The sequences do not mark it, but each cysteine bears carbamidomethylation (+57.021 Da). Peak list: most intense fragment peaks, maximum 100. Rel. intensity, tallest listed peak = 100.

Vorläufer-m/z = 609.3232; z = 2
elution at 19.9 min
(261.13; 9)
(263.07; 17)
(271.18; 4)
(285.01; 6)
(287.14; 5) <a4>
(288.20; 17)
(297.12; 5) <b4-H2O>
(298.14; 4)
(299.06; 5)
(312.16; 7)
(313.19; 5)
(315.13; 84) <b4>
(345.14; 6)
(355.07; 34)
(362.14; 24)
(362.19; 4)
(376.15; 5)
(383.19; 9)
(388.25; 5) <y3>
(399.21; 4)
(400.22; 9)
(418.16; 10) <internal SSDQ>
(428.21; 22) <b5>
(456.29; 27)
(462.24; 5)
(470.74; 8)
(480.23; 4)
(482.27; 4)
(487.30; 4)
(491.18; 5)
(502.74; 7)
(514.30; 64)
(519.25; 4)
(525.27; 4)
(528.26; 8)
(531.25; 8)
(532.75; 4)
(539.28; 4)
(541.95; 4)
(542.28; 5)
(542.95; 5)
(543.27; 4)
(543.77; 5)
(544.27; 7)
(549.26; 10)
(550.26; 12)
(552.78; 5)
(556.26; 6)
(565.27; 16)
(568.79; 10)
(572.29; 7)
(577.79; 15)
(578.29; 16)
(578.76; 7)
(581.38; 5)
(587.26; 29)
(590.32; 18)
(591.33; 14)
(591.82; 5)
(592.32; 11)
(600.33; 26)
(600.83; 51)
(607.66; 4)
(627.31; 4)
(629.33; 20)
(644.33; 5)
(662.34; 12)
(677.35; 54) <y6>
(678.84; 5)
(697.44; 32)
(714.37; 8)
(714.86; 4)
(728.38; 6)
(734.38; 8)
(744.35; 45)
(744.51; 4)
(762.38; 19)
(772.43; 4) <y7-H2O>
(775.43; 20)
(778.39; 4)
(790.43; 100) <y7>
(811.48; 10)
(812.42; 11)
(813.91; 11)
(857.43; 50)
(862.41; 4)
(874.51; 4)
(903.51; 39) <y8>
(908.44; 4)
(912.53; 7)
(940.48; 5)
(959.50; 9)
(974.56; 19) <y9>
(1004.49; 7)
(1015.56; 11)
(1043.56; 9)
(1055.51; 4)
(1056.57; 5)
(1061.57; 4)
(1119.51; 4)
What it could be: {"DGAAIISSDQIK": "very strong, 99%"}
Monoisotopic mass: 1216.6299 Da | Error: +1.6 ppm | Backbone bonds with an ion: 5 of 11 | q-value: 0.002 | Source protein: Chalcone isomerase domain-containing protein (MXAN_4947, Q1D2M0) | Observed mass: 1216.632 Da | Stretches of unproven order: D1-A3, S7-D9, Q10-K12

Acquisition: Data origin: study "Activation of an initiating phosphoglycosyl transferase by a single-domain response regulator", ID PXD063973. In terms of species, the sample is from Myxococcus xanthus DK 1622. Conditions of this sample: strain: DK1622 background; material: cells. Digestion enzyme: trypsin. The instrument in this experiment was Orbitrap Exploris 480; ions were fragmented by HCD.